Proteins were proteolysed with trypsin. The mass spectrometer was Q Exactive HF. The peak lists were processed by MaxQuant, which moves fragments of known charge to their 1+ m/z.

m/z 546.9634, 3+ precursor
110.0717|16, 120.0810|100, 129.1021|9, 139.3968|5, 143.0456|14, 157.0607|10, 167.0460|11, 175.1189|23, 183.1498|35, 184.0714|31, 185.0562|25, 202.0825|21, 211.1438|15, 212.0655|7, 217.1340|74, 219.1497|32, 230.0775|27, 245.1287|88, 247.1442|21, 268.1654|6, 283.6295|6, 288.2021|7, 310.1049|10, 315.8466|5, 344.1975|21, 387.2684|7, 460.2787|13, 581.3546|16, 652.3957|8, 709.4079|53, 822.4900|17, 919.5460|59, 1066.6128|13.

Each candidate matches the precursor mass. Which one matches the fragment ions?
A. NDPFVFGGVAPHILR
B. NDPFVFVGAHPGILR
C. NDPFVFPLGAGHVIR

C
Looking at matched b and y ions, we get 6 for A, 6 for B and 11 for C.

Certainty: 99%
Ion assignments:
120.0810 → imm F
245.1287 → internal PF
217.1340 → internal PF-CO
919.5460 → y9
709.4079 → y7
183.1498 → internal PL-CO
219.1497 → internal FV-CO
230.0775 → b2
175.1189 → y1
247.1442 → internal FV
344.1975 → internal PFV
202.0825 → a2
822.4900 → y8
581.3546 → y5
110.0717 → imm H
211.1438 → internal PL
1066.6128 → y10
460.2787 → y9++
310.1049 → b3-NH3
652.3957 → y6
387.2684 → y3
212.0655 → b2-H2O
288.2021 → y2
268.1654 → internal PLG